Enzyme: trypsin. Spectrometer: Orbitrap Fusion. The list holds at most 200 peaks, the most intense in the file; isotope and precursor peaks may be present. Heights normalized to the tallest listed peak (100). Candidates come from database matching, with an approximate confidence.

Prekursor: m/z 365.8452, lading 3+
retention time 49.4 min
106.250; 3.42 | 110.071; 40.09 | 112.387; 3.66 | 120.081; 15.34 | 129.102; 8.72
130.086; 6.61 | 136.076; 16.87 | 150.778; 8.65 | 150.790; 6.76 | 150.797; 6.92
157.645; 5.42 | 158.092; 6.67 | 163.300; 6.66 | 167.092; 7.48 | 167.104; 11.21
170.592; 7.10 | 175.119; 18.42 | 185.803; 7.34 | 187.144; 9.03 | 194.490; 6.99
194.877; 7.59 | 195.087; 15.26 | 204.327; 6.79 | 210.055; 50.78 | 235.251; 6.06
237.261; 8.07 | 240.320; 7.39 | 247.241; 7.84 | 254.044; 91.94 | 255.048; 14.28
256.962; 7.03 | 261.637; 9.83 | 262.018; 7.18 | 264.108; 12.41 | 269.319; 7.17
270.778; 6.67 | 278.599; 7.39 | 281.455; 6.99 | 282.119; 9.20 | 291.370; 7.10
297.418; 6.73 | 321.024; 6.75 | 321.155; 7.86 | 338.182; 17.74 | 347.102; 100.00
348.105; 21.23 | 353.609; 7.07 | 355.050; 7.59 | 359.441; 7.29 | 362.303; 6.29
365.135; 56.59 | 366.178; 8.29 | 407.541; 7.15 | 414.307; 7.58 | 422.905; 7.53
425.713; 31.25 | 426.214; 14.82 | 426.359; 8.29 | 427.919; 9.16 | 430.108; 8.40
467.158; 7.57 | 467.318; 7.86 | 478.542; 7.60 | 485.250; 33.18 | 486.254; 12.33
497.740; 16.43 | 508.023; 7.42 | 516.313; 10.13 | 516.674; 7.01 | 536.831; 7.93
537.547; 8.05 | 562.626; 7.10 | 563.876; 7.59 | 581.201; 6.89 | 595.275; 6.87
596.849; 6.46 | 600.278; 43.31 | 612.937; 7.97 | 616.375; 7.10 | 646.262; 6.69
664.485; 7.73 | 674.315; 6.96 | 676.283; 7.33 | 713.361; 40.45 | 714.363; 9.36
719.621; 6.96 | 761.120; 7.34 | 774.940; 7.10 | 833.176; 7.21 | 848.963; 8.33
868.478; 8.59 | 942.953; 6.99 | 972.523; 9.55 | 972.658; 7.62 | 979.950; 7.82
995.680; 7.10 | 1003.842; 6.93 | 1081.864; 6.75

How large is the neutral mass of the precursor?
Taking the proton mass 1.00728 off the m/z and then multiplying by 3 gives 1094.514 Da.

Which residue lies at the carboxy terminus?
Arginine, symbol R.

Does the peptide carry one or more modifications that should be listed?
No, nothing to report.

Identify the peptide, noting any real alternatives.
* TSGHLDFYR - 0.99

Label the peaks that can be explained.
110.071 imm(H), 120.081 imm(F), 136.076 imm(Y), 158.092 y1-NH3, 175.119 y1, 264.108 int. SGH-H2O, 282.119 int. SGH, 321.155 y2-NH3, 338.182 y2, 366.178 int. HLD, 425.713 y6(2+), 426.214 y6(2+) M+1, 485.250 y3, 486.254 y3 M+1, 497.740 y8(2+), 600.278 y4, 713.361 y5, 714.363 y5 M+1